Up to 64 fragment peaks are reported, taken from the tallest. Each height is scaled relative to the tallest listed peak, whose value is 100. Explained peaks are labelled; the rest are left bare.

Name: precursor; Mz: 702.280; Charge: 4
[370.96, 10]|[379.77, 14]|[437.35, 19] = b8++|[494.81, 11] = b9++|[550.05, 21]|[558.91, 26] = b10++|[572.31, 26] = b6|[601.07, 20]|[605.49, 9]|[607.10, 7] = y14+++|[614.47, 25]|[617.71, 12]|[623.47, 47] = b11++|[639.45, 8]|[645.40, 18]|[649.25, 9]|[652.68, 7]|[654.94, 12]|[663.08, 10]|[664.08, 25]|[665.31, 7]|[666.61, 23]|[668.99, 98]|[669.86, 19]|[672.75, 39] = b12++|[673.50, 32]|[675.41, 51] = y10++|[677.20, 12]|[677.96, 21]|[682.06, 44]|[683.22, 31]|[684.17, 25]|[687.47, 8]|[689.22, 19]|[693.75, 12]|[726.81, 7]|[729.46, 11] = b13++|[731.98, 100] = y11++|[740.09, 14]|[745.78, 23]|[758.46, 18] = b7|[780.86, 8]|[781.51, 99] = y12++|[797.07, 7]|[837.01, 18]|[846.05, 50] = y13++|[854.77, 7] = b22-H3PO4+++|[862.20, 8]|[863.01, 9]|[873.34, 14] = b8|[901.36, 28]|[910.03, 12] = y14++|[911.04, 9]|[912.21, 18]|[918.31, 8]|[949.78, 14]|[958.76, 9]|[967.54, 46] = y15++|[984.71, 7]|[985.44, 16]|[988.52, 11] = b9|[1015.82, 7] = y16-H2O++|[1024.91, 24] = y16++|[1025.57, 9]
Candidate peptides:
1. GRADGDWDDQEVLDYFS(ph)DKES(ph)AK, 30%
2. GRADGDWDDQEVLDY(ph)FS(ph)DKESAK, 30%
3. GRADGDWDDQEVLDY(ph)FSDKES(ph)AK, 25%
Source protein: Bcl-2-associated transcription factor 1 (Bclaf1, Q8K019); Observed mass: 2805.091 Da

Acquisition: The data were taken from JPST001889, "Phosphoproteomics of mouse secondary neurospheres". The biological source of the sample is Mus musculus. Sample details: material: secondary neurospheres (neural stem cells). The proteins were cleaved with trypsin. Instrument: LTQ Orbitrap. Low-resolution MS/MS; allow 0.5 m/z on fragment masses.